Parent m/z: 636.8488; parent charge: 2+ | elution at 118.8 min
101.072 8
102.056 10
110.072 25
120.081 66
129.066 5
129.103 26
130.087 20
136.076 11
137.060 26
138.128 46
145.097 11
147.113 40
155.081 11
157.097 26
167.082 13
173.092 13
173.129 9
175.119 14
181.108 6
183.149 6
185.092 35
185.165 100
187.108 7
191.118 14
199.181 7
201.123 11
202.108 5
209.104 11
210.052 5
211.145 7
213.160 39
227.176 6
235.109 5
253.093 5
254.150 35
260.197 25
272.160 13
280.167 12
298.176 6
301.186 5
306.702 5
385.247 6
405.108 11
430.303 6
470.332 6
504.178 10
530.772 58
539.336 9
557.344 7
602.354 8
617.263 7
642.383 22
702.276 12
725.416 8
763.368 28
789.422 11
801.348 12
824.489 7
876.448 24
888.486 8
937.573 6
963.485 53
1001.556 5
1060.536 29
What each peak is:
a(2): 185.17
y(9)^2: 530.77
y(8): 963.49
y(1): 147.11
b(2): 213.16
y(9): 1060.54
y(6): 763.37
y(1)-H2O: 129.10
y(2): 260.20
y(7): 876.45
y(1)-NH3: 130.09
int(PSIC(+57.02)N(+0.98)E): 702.28
int(LPS-H2O): 280.17
int(C(+57.02)N(+0.98)E): 405.11
int(C(+57.02)N(+0.98)EV): 504.18
imm(E): 102.06
int(LPS): 298.18
Proposed peptide: VLPSIC(+57.02)N(+0.98)EVLK
Certainty: 95%
Theoretical neutral mass: 1271.6795 Da; Protein: Mitochondrial prohibitin complex protein 2 (phb-2, P50093); Residues: 131-141; Organism: Caenorhabditis elegans; Precursor neutral mass: 1271.683 Da; Order not fixed by the main ion series: V1-L2, C6-V9

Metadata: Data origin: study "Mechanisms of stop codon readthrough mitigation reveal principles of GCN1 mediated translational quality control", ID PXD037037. Organisms in this study: Caenorhabditis elegans and Homo sapiens. Proteins were digested with trypsin. Spectra were acquired by HCD fragmentation; the instrument was Q Exactive HF.